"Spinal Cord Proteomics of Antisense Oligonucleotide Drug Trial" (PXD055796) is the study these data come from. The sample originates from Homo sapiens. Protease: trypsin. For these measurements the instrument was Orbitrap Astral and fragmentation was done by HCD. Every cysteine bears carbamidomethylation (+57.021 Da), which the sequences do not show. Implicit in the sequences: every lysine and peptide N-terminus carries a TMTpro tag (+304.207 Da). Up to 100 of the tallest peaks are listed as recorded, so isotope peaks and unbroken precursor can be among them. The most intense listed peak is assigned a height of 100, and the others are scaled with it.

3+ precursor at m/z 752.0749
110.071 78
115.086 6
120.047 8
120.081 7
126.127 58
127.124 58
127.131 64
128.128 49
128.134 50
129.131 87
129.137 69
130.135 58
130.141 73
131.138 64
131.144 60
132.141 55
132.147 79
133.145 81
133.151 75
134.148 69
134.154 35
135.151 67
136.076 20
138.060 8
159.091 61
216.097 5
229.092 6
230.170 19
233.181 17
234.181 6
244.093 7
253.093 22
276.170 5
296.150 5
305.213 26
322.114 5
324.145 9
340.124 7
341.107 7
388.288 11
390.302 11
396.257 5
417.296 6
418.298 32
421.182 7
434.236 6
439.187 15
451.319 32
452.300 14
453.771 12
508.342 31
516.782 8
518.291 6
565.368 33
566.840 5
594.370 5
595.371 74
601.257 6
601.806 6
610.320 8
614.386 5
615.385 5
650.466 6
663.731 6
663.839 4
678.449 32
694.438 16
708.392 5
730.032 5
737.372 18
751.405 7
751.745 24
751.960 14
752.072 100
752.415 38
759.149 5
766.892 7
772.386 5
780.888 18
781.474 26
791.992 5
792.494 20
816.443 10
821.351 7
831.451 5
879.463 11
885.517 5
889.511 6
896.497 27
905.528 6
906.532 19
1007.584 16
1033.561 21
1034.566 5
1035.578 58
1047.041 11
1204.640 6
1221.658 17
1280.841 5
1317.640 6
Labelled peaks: 451.319 [y1 +K]; 508.342 [y2 +G]; 595.371 [y3 +S]; 694.438 [y4 +V]; 781.474 [y5 +S]; 896.497 [y6 +D]; 1033.561 [y7 +H]; 610.320 [y8++ +W]; 418.298 [b1 +I]; 565.368 [b2 +F]; 678.449 [b3 +I]; 792.494 [b4 +N]; 906.532 [b5 +N]; 1035.578 [b6 +E]; 1221.658 [b7 +W]; 737.372 [b9++ +HD]; 780.888 [b10++ +S]; 879.463 [y6-NH3]; 601.806 [y8-NH3++]; 889.511 [b5-NH3]; 1204.640 [b7-NH3]; 772.386 [b10-NH3++]; 390.302 [a1]; 650.466 [a3]; 1007.584 [a6]; 752.072 [precursor+++]; 216.097 [NE-CO internal]; 229.092 [NN internal]; 244.093 [NE internal]; 253.093 [HD internal]; 296.150 [WH-CO internal]; 322.114 [HDS-H2O internal]; 324.145 [WH internal]; 340.124 [HDS internal]; 110.071 [imm. H]; 120.081 [imm. F]; 159.091 [imm. W]; 305.213 [intact tag]; 126.127 [reporter ion]; 127.124 [reporter ion]; 127.131 [reporter ion]; 128.128 [reporter ion]; 128.134 [reporter ion]; 129.131 [reporter ion]; 129.137 [reporter ion]; 130.135 [reporter ion]; 130.141 [reporter ion]; 131.138 [reporter ion]; 131.144 [reporter ion]; 132.141 [reporter ion]; 132.147 [reporter ion]; 133.145 [reporter ion]; 133.151 [reporter ion]; 134.148 [reporter ion]; 134.154 [reporter ion]; 135.151 [reporter ion]; 1034.566 [y7 iso1]
ID: IFINNEWHDSVSGK
Assignment confidence: 99%
Chemical formula: C90[13C]14H158N22[15N]4O29 | Precursor error: -0.5 ppm | Bonds covered: 13 of 13 | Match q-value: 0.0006 | Protein match: Aldehyde dehydrogenase 1A1 (ALDH1A1, P00352) | Protein positions: 23-36 | Observed mass: 2253.203 Da